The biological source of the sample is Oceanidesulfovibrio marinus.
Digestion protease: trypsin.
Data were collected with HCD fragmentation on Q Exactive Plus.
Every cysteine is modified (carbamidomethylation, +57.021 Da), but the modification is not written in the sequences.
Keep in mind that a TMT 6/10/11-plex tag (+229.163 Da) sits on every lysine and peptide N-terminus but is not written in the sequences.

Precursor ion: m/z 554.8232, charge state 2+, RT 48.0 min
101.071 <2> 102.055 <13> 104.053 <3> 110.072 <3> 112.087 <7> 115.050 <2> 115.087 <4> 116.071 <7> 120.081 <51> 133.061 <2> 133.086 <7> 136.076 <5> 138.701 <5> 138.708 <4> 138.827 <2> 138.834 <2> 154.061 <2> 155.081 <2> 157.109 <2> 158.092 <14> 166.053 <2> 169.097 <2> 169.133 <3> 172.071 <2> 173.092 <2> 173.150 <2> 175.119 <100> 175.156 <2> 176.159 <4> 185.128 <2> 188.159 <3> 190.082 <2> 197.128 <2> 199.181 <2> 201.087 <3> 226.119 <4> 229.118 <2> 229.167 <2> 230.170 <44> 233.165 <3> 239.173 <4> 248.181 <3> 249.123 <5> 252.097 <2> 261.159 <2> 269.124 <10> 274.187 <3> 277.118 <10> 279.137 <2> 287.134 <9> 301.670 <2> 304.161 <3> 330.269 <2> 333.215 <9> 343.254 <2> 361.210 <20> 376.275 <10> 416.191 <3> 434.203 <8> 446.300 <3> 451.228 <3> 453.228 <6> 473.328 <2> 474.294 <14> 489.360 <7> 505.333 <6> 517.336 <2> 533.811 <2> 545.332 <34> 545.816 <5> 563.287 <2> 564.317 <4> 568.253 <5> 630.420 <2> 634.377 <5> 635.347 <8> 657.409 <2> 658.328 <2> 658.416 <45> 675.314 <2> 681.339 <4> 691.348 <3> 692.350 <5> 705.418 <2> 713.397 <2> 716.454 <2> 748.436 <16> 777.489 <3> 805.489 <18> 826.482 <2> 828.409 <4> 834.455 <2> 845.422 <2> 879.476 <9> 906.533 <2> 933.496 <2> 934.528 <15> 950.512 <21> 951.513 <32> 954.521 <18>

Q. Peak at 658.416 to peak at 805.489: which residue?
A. Subtraction gives 147.073, which matches the residue mass of phenylalanine (F) (147.068).

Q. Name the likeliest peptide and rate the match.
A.
- MLALFER [99%]

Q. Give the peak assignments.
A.
y(1)	175.119
immonium F	120.081
b(4)	658.416
intact tag	230.170
b(3)	545.332
b(1)	361.210
b(5)	805.489
y(6)	748.436
b(6)	934.528
b(2)	474.294
y(1)-17	158.092
immonium E	102.055
int FE	277.118
y(2)-17	287.134
a(1)	333.215
y(3)-17	434.203
y(5)	635.347
immonium R-17	112.087
parent-18^2	545.816
int FE-28	249.123
y(4)	564.317
a(5)	777.489
y(3)	451.228
y(2)	304.161
immonium M	104.053
a(2)	446.300
int LF-28	233.165
y(1)-18	157.109
a(6)	906.533
a(4)	630.420
a(3)	517.336
int LF	261.159
int LA	185.128

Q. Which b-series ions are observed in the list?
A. b1, b2, b3, b4, b5 and b6.

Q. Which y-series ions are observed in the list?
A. y1, y2, y3, y4, y5 and y6.

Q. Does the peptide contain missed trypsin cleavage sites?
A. Missed cleavages: none.